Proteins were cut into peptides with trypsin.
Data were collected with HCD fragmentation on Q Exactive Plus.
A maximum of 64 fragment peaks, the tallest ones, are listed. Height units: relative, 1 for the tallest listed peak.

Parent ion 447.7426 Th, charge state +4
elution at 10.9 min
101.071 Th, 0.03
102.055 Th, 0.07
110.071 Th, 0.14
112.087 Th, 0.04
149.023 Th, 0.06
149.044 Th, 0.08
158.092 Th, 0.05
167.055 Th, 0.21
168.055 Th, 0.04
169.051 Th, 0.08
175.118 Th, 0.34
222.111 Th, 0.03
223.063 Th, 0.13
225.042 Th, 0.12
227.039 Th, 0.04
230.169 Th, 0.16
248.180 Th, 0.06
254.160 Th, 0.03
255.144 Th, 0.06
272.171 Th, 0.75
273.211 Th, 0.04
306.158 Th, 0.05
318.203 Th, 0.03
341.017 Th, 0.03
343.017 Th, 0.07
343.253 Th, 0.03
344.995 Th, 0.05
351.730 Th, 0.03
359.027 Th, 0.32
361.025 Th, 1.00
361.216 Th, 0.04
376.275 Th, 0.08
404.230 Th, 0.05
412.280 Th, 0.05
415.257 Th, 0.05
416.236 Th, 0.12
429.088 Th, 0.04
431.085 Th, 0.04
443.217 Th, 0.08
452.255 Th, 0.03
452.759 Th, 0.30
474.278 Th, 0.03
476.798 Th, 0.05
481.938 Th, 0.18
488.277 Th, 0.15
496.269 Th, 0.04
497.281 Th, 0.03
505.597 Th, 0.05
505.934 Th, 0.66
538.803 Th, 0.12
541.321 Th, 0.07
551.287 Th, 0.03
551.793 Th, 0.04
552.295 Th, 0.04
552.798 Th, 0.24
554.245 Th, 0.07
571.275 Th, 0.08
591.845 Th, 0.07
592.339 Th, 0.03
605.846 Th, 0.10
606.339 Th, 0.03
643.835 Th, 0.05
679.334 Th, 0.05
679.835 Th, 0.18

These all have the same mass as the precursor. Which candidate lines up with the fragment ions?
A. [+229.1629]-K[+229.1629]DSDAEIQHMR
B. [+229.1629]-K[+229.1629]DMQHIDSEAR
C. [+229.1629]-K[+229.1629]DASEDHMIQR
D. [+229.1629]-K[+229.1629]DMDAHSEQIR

Candidate A: [+229.1629]-K[+229.1629]DSDAEIQHMR.

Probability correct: 0.99
Fragment matches: 175.118 y1; 452.759 b4(2+); 552.798 b6(2+); 230.169 whole tag; 488.277 b5(2+); 110.071 imm H; 443.217 y3; 571.275 y4; 102.055 imm E; 554.245 y4-NH3; 306.158 y2; 158.092 y1-NH3; 112.087 imm R-NH3; 351.730 b2(2+); 222.111 y3(2+); 101.071 imm Q